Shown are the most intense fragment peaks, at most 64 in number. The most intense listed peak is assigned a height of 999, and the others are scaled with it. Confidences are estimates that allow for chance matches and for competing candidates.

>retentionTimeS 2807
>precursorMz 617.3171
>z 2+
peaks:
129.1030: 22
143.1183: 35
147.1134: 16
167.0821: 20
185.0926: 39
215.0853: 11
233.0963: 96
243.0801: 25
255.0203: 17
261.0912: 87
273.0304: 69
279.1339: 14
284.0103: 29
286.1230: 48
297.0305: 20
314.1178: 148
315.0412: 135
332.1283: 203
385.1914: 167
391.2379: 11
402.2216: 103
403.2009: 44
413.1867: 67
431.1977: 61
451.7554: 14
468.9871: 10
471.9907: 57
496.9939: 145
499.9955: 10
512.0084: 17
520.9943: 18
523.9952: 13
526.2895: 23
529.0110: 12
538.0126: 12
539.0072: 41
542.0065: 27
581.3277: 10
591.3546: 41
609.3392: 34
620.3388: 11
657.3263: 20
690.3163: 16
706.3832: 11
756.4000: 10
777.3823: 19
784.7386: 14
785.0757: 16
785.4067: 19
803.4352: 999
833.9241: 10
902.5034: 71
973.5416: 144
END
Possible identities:
1. EMAVPDSLLMK: almost certain
PTMs: none; Explained intensity: 66%; Bond coverage: 7 of 10; Residues the ladder does not order: E1-M2, S7-L8, L9-M10
Fragment annotation: 129.1030 is y1-H2O; 147.1134 is y1; 233.0963 is a2; 243.0801 is b2-H2O; 261.0912 is b2; 314.1178 is b3-H2O; 332.1283 is b3; 391.2379 is y3; 402.2216 is y7^2+; 403.2009 is a4; 413.1867 is b4-H2O; 431.1977 is b4; 451.7554 is y8^2+; 526.2895 is int. PDSLL; 591.3546 is y5; 657.3263 is int. PDSLLM; 706.3832 is y6; 803.4352 is y7; 902.5034 is y8; 973.5416 is y9

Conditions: Source organism: Homo sapiens. The sample was digested using trypsin. Fragmentation was done with HCD.